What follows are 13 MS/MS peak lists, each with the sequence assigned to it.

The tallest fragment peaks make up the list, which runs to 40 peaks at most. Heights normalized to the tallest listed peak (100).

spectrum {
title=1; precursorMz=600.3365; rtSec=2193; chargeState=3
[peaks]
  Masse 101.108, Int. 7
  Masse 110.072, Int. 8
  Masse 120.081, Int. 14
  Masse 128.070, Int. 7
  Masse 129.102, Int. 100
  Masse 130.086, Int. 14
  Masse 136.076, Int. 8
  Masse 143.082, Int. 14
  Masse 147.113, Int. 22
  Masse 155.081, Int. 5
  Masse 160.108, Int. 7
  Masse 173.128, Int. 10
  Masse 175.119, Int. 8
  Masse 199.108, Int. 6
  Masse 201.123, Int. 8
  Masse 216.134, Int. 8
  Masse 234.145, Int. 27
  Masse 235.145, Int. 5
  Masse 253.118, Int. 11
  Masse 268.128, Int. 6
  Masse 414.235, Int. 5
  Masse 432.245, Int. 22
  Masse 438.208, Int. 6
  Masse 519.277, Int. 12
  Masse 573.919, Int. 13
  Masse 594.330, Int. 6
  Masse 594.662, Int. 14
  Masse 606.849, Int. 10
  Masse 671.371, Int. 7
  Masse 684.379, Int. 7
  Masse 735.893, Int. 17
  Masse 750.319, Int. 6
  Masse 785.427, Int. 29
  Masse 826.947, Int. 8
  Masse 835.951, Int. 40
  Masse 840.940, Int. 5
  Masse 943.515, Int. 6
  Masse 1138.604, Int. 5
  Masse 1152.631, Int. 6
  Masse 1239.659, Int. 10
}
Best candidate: KTVEELRPEVVSPTSK [0.99]
Precursor mass error: +2.2 ppm | Bond coverage: 10 of 15 | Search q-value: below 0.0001
Fragment ions:
m/z 147.11: y1
m/z 234.15: y2
m/z 432.25: y4
m/z 519.28: y5
m/z 943.52: y9
m/z 606.85: y11²⁺
m/z 671.37: y12²⁺
m/z 735.89: y13²⁺
m/z 785.43: y14²⁺
m/z 835.95: y15²⁺
m/z 684.38: b12²⁺
m/z 826.95: b15²⁺
m/z 129.10: y1-H2O
m/z 130.09: y1-NH3
m/z 216.13: y2-H2O
m/z 414.24: y4-H2O
m/z 101.11: a1
m/z 594.33: parent-H2O³⁺
m/z 594.66: parent-NH3³⁺
m/z 173.13: internal TV-CO
m/z 199.11: internal PT
m/z 201.12: internal TV

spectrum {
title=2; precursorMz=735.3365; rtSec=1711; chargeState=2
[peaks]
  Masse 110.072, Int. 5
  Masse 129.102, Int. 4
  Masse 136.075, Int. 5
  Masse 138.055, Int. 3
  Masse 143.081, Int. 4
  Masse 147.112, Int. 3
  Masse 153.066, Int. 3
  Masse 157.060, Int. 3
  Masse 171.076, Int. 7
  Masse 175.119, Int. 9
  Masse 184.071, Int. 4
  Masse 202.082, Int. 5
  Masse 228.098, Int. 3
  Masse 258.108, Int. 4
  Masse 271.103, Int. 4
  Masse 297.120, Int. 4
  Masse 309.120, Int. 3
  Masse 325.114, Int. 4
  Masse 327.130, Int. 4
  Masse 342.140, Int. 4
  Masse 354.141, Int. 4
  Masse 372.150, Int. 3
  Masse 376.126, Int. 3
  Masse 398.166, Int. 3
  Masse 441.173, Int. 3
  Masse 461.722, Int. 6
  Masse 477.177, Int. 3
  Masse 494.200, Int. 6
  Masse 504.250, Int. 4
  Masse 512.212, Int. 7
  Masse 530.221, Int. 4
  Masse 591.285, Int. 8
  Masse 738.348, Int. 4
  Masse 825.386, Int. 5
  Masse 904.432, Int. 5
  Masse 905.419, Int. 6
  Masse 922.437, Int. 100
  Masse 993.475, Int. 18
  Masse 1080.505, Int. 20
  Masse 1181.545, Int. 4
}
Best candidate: GGSSTSAPSFSSNQR [0.99]
Precursor mass error: +2.9 ppm | Bond coverage: 10 of 14 | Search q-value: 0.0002
Fragment ions:
m/z 175.12: y1
m/z 504.25: y4
m/z 591.29: y5
m/z 738.35: y6
m/z 825.39: y7
m/z 922.44: y8
m/z 461.72: y8²⁺
m/z 993.48: y9
m/z 1080.51: y10
m/z 1181.55: y11
m/z 202.08: b3
m/z 904.43: y8-H2O
m/z 905.42: y8-NH3
m/z 184.07: b3-H2O
m/z 271.10: b4-H2O
m/z 372.15: b5-H2O
m/z 530.22: b7-H2O

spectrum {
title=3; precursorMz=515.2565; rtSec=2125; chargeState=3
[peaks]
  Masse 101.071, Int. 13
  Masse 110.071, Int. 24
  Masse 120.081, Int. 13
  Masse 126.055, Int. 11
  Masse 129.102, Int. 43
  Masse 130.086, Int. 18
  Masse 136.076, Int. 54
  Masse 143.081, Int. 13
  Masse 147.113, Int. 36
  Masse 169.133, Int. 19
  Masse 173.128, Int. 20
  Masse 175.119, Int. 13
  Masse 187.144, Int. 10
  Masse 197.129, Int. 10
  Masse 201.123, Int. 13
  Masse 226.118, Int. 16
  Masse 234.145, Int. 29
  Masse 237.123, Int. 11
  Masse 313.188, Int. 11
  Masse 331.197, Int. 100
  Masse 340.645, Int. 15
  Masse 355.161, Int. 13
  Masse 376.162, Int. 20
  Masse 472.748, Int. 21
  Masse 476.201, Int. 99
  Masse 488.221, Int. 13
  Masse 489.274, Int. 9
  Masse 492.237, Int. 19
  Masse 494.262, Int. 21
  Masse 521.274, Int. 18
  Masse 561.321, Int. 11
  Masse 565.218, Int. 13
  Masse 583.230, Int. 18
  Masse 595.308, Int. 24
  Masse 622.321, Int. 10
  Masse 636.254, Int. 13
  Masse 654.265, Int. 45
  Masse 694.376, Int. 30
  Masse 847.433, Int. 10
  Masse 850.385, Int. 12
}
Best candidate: EMHGQAPVVTYPSK [0.99]
Precursor mass error: -1.5 ppm | Bond coverage: 9 of 13 | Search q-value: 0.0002
Fragment ions:
m/z 147.11: y1
m/z 234.15: y2
m/z 331.20: y3
m/z 494.26: y4
m/z 595.31: y5
m/z 694.38: y6
m/z 583.23: b5
m/z 654.27: b6
m/z 376.16: b7²⁺
m/z 850.39: b8
m/z 129.10: y1-H2O
m/z 130.09: y1-NH3
m/z 313.19: y3-H2O
m/z 565.22: b5-H2O
m/z 636.25: b6-H2O
m/z 169.13: internal PV-CO
m/z 173.13: internal VT-CO
m/z 197.13: internal PV
m/z 201.12: internal VT
m/z 101.07: imm(Q)
m/z 110.07: imm(H)
m/z 136.08: imm(Y)

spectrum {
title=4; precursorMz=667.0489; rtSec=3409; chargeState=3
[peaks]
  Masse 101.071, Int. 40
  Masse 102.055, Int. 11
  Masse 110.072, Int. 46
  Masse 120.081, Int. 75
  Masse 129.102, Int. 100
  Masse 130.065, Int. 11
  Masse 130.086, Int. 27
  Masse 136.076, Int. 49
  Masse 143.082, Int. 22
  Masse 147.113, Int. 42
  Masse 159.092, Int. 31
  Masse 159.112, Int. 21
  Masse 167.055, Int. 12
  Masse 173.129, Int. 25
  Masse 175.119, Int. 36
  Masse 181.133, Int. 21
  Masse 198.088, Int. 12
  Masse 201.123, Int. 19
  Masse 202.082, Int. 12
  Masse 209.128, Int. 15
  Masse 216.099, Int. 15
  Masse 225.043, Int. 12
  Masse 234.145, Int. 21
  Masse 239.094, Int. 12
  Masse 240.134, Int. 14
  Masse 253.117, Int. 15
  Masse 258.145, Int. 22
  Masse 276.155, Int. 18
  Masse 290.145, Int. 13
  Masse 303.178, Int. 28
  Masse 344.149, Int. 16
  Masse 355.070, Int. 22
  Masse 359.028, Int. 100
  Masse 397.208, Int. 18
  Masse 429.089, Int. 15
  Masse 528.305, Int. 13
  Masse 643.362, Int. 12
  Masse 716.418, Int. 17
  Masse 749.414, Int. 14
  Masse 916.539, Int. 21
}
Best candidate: KKEEKPTEISLVDLIEK [0.90]
Precursor mass error: -0.0 ppm | Bond coverage: 7 of 16 | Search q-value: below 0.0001
Fragment ions:
m/z 147.11: y1
m/z 276.16: y2
m/z 716.42: y6
m/z 916.54: y8
m/z 129.10: b2²⁺
m/z 258.15: b4²⁺
m/z 749.41: b13²⁺
m/z 130.09: y1-NH3
m/z 102.06: imm(E)

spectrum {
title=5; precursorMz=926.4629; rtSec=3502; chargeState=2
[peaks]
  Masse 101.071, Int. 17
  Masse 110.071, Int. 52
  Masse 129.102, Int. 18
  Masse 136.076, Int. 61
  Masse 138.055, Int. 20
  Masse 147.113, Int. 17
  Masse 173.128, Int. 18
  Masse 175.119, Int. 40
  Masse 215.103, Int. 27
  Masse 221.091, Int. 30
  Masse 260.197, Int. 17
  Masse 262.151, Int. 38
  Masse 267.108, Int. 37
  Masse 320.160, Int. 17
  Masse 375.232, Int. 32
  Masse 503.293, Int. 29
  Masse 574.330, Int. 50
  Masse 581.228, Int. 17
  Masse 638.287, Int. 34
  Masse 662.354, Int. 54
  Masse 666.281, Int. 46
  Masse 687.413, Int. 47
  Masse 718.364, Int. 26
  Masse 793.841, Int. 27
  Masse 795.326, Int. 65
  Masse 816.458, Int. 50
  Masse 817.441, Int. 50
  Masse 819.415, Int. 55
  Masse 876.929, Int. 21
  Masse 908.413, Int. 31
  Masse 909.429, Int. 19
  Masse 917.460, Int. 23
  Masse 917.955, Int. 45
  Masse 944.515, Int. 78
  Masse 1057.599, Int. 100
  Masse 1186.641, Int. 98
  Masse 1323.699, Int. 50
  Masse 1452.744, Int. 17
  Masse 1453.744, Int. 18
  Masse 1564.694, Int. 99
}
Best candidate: VDGQEHELQELAQISR [0.99]
Precursor mass error: -0.5 ppm | Bond coverage: 14 of 15 | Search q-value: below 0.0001
Fragment ions:
m/z 175.12: y1
m/z 262.15: y2
m/z 375.23: y3
m/z 503.29: y4
m/z 574.33: y5
m/z 687.41: y6
m/z 816.46: y7
m/z 944.52: y8
m/z 1057.60: y9
m/z 1186.64: y10
m/z 1323.70: y11
m/z 662.35: y11²⁺
m/z 1452.74: y12
m/z 819.42: y14²⁺
m/z 876.93: y15²⁺
m/z 215.10: b2
m/z 666.28: b6
m/z 795.33: b7
m/z 908.41: b8
m/z 718.36: y12-NH3²⁺
m/z 638.29: a6
m/z 917.46: parent-H2O²⁺
m/z 917.96: parent-NH3²⁺
m/z 267.11: internal EH
m/z 101.07: imm(Q)
m/z 110.07: imm(H)
m/z 1453.74: y12 13C

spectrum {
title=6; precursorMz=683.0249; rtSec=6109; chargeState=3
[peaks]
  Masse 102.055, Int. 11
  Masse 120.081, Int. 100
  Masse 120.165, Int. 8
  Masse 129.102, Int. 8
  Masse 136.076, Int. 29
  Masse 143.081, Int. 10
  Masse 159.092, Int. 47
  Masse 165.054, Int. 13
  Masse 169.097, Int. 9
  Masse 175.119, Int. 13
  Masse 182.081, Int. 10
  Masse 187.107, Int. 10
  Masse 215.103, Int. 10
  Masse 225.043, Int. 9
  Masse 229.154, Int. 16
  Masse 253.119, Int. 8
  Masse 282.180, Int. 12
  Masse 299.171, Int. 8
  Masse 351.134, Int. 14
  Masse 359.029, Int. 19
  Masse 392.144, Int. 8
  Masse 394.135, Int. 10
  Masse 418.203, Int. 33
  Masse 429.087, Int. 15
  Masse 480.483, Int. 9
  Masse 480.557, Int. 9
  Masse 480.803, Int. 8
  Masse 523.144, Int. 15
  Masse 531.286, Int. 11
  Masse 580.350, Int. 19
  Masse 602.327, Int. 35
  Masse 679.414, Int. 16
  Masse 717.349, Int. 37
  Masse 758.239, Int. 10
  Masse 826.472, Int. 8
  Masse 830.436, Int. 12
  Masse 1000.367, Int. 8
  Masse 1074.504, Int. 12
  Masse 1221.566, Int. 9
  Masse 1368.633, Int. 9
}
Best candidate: QVAPAIVFFDEIDAIGGER [0.99]
Precursor mass error: +5.2 ppm | Bond coverage: 11 of 18 | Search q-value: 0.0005
Fragment ions:
m/z 175.12: y1
m/z 418.20: y4
m/z 531.29: y5
m/z 602.33: y6
m/z 717.35: y7
m/z 830.44: y8
m/z 1074.50: y10
m/z 1221.57: y11
m/z 1368.63: y12
m/z 299.17: b3
m/z 580.35: b6
m/z 679.41: b7
m/z 826.47: b8
m/z 169.10: internal AP
m/z 282.18: internal PAI
m/z 392.14: internal FDE
m/z 102.06: imm(E)
m/z 120.08: imm(F)

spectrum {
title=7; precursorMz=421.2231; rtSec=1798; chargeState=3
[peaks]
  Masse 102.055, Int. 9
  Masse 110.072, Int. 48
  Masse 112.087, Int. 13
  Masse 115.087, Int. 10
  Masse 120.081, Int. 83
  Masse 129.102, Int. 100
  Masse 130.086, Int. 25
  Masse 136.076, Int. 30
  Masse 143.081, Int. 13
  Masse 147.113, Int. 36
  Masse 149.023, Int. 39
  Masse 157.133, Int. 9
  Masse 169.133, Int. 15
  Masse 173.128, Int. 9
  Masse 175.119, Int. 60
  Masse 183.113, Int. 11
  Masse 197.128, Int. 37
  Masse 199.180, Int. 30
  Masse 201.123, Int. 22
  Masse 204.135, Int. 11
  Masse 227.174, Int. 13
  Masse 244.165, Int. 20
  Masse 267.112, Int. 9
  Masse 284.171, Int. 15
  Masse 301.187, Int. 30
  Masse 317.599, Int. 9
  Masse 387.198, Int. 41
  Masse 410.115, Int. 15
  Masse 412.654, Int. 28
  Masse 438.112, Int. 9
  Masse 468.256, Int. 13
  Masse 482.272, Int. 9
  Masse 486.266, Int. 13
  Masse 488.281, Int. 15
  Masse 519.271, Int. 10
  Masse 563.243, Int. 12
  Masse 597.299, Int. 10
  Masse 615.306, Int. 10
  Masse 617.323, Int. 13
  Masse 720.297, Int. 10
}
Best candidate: [Gln->pyro-Glu]-QLDNHEIKPGK [0.99]
Precursor mass error: +1.0 ppm | Bond coverage: 5 of 10 | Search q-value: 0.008
Fragment ions:
m/z 147.11: y1
m/z 204.14: y2
m/z 301.19: y3
m/z 519.27: y9²⁺
m/z 720.30: b6
m/z 129.10: y1-H2O
m/z 130.09: y1-NH3
m/z 197.13: a2
m/z 102.06: imm(E)
m/z 110.07: imm(H)

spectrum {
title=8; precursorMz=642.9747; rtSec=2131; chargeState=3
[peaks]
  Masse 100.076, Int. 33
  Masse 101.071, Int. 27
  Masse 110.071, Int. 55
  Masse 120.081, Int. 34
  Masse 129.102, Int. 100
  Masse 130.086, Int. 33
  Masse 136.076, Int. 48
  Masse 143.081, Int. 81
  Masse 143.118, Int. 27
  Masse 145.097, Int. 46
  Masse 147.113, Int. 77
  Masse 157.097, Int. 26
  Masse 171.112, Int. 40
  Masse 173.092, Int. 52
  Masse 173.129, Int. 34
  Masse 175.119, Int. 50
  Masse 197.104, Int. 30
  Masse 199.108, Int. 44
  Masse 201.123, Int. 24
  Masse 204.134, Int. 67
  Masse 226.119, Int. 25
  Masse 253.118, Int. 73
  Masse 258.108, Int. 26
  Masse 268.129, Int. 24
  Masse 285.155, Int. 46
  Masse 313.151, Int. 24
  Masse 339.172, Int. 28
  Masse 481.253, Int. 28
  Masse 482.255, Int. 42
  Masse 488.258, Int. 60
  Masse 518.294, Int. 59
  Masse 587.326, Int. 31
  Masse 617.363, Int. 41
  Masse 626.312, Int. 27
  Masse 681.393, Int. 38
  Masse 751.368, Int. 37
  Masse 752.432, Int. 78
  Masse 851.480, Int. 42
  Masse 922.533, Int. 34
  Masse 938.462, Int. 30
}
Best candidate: ATPTSVGSNSSSSM[Oxidation]VSNIGK [0.90]
Precursor mass error: +1.2 ppm | Bond coverage: 6 of 19 | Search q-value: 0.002
Fragment ions:
m/z 147.11: y1
m/z 204.13: y2
m/z 518.29: y5
m/z 617.36: y6
m/z 938.46: y9
m/z 173.09: b2
m/z 129.10: y1-H2O
m/z 130.09: y1-NH3
m/z 145.10: a2
m/z 285.16: internal NIG

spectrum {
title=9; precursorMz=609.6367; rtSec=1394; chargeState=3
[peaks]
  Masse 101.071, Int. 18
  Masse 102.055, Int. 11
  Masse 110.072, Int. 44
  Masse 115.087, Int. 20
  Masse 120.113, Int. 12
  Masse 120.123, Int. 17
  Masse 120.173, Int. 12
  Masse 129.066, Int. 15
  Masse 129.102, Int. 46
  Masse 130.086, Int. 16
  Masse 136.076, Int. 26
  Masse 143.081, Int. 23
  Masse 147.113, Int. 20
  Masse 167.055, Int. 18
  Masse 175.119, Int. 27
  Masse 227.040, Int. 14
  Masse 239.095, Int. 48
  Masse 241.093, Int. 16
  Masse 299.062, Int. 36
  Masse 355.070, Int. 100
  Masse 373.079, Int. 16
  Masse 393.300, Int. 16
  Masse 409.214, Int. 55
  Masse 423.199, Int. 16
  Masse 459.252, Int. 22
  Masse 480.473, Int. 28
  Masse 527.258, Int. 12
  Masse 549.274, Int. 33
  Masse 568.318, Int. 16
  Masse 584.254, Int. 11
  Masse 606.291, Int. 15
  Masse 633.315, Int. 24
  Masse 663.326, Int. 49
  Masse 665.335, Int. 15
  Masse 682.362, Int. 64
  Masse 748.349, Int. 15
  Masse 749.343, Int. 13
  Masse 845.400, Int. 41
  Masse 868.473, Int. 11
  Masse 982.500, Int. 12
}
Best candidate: RPLSNNVSNPDSSPSQK [0.99]
Precursor mass error: -2.0 ppm | Bond coverage: 8 of 16 | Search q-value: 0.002
Fragment ions:
m/z 147.11: y1
m/z 459.25: y4
m/z 633.32: y6
m/z 748.35: y7
m/z 845.40: y8
m/z 423.20: y8²⁺
m/z 568.32: b5
m/z 682.36: b6
m/z 868.47: b8
m/z 982.50: b9
m/z 129.10: y1-H2O
m/z 130.09: y1-NH3
m/z 175.12: b3-H2O²⁺
m/z 665.34: b6-NH3
m/z 101.07: imm(Q)

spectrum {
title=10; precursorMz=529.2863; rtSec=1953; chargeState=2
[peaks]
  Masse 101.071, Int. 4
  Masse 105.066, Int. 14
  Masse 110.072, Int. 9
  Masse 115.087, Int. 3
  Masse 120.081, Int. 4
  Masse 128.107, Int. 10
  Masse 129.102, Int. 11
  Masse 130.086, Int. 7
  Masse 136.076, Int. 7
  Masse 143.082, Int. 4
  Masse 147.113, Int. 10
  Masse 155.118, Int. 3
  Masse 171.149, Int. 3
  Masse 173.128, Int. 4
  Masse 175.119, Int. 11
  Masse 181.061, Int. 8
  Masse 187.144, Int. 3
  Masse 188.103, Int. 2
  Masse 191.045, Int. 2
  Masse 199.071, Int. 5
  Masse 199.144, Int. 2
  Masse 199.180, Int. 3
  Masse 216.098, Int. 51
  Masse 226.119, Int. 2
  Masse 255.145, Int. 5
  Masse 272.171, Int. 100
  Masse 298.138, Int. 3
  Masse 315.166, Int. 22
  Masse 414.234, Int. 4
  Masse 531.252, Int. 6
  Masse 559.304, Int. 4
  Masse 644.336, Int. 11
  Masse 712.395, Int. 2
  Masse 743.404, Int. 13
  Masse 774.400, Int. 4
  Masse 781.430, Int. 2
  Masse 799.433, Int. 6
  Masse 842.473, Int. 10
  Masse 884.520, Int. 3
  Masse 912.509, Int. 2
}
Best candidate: SQVVLSGDPR [0.99]
Precursor mass error: +1.6 ppm | Bond coverage: 6 of 9 | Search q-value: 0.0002
Fragment ions:
m/z 175.12: y1
m/z 272.17: y2
m/z 531.25: y5
m/z 644.34: y6
m/z 743.40: y7
m/z 842.47: y8
m/z 216.10: b2
m/z 315.17: b3
m/z 414.23: b4
m/z 255.15: y2-NH3
m/z 199.07: b2-NH3
m/z 298.14: b3-NH3
m/z 188.10: a2
m/z 171.15: internal VV-CO
m/z 199.14: internal VV
m/z 101.07: imm(Q)

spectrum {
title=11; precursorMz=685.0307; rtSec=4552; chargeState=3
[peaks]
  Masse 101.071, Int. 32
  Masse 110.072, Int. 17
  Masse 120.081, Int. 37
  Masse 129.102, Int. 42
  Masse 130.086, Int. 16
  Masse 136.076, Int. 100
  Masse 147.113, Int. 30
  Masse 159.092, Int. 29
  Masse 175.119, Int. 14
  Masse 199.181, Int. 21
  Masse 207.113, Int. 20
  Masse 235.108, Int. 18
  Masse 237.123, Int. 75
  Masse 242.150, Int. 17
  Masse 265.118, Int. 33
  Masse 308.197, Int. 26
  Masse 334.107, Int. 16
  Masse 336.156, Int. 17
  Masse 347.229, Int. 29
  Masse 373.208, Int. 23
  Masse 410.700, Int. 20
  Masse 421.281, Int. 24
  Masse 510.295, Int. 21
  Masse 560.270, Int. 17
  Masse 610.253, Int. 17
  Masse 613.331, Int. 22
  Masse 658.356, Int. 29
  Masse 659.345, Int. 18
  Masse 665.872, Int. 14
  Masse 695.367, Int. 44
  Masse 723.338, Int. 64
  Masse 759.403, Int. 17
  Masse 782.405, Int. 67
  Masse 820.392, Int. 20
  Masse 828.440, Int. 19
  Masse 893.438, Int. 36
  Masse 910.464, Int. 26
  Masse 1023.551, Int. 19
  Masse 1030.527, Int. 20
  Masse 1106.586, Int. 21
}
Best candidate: LLDM[Oxidation]AYPPIIQSGGAYSLK [0.99]
Precursor mass error: +4.9 ppm | Bond coverage: 10 of 18 | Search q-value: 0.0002
Fragment ions:
m/z 147.11: y1
m/z 347.23: y3
m/z 510.30: y4
m/z 695.37: y7
m/z 782.41: y8
m/z 910.46: y9
m/z 1023.55: y10
m/z 665.87: y13²⁺
m/z 560.27: b5
m/z 723.34: b6
m/z 820.39: b7
m/z 1030.53: b9
m/z 129.10: y1-H2O
m/z 130.09: y1-NH3
m/z 893.44: y9-NH3
m/z 199.18: a2
m/z 207.11: internal AY-CO
m/z 235.11: internal AY
m/z 242.15: internal IQ
m/z 308.20: internal PPI
m/z 334.11: internal DM[Oxidation]A
m/z 421.28: internal PPII
m/z 101.07: imm(Q)
m/z 136.08: imm(Y)

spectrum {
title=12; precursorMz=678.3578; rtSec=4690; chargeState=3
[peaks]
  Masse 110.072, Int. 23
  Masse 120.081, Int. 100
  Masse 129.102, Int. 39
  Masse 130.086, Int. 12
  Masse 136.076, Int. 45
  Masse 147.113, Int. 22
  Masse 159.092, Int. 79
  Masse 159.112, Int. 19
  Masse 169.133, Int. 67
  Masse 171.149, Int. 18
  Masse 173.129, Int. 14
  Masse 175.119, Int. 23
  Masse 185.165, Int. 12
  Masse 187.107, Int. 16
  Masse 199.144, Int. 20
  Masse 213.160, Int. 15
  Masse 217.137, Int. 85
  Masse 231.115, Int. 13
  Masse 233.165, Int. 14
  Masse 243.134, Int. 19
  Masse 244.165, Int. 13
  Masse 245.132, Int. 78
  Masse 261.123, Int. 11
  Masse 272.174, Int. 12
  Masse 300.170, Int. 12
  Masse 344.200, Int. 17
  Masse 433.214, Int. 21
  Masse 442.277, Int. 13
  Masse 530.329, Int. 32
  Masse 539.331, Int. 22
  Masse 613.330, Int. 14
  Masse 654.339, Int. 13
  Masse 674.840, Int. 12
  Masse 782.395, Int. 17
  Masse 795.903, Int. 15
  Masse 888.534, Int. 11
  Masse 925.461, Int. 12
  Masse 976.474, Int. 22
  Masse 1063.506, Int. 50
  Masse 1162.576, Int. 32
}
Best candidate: IMVVLESVVSGHQFNAFR [0.99]
Precursor mass error: -2.4 ppm | Bond coverage: 10 of 17 | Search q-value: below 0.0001
Fragment ions:
m/z 175.12: y1
m/z 654.34: y5
m/z 782.40: y6
m/z 976.47: y8
m/z 1063.51: y9
m/z 1162.58: y10
m/z 674.84: y12²⁺
m/z 795.90: y14²⁺
m/z 245.13: b2
m/z 344.20: b3
m/z 217.14: a2
m/z 159.11: internal SV-CO
m/z 171.15: internal VV-CO
m/z 185.17: internal VL-CO
m/z 187.11: internal SV
m/z 199.14: internal VV
m/z 213.16: internal VL
m/z 231.12: internal MV
m/z 243.13: internal LE
m/z 110.07: imm(H)
m/z 120.08: imm(F)

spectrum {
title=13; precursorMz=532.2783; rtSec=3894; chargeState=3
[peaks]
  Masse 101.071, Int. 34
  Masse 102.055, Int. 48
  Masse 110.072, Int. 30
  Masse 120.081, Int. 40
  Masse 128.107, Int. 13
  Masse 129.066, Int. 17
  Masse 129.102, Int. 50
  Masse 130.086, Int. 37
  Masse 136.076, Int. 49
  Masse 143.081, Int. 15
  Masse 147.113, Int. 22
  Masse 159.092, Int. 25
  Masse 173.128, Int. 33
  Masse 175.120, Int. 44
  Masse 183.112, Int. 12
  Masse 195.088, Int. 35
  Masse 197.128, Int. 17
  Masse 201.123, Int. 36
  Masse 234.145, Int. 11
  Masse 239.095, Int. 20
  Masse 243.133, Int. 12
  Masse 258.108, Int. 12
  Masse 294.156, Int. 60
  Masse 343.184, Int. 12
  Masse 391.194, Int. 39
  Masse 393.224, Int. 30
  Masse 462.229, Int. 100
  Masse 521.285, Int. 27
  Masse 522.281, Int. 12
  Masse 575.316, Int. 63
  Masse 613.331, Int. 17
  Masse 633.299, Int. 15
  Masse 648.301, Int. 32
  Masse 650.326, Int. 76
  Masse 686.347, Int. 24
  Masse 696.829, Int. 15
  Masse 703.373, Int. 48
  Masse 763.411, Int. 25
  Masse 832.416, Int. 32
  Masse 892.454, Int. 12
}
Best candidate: GHVVQELEQLASER [0.99]
Precursor mass error: +1.2 ppm | Bond coverage: 11 of 13 | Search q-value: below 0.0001
Fragment ions:
m/z 175.12: y1
m/z 391.19: y3
m/z 462.23: y4
m/z 575.32: y5
m/z 703.37: y6
m/z 832.42: y7
m/z 195.09: b2
m/z 294.16: b3
m/z 393.22: b4
m/z 521.29: b5
m/z 650.33: b6
m/z 763.41: b7
m/z 892.45: b8
m/z 686.35: y6-NH3
m/z 343.18: y6-H2O²⁺
m/z 633.30: b6-NH3
m/z 243.13: internal EL
m/z 258.11: internal QE
m/z 101.07: imm(Q)
m/z 102.06: imm(E)
m/z 110.07: imm(H)

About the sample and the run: Source organism: Drosophila melanogaster. Peptides were produced with trypsin as the protease. MS/MS on Q Exactive, fragmentation by HCD.